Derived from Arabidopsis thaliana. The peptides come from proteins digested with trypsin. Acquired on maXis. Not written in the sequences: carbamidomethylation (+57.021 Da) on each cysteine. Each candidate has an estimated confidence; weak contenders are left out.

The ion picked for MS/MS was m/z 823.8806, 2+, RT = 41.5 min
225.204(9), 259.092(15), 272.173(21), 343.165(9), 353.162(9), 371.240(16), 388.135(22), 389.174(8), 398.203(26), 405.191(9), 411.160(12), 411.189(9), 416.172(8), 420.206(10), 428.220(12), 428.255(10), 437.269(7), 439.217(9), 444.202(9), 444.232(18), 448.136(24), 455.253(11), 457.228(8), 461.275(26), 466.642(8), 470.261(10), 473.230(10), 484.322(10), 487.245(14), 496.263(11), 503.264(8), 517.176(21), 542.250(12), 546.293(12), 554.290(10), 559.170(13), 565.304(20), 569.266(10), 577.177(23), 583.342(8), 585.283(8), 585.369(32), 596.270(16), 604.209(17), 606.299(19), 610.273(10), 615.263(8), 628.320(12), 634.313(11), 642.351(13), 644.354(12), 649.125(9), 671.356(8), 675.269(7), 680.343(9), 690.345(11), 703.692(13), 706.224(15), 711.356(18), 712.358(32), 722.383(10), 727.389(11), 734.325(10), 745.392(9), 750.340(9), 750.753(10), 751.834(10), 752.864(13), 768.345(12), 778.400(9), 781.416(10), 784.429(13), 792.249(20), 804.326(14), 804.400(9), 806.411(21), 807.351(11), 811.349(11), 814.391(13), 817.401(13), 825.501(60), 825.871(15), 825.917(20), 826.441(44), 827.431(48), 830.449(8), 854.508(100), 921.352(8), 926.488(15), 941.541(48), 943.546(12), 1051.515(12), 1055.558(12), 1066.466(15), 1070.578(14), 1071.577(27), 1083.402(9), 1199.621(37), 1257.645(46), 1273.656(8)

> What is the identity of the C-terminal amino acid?
Residue: arginine (R).

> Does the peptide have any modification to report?
Yes, report acetylation on the N-terminus and oxidation on M1.

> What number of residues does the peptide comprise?
14 residues.

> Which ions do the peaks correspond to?
m/z 854.508: y8
m/z 941.541: y9
m/z 1199.621: y11
m/z 585.369: y5
m/z 448.136: b3
m/z 577.177: b4
m/z 388.135: EEE internal
m/z 272.173: y2
m/z 517.176: EEEE internal
m/z 371.240: y3
m/z 706.224: b5
m/z 1070.578: y10
m/z 559.170: b4-H2O
m/z 484.322: y4
m/z 583.342: PATTIV internal

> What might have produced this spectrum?
- [Acetyl]-M[Oxidation]EEEESPATTIVPR: very high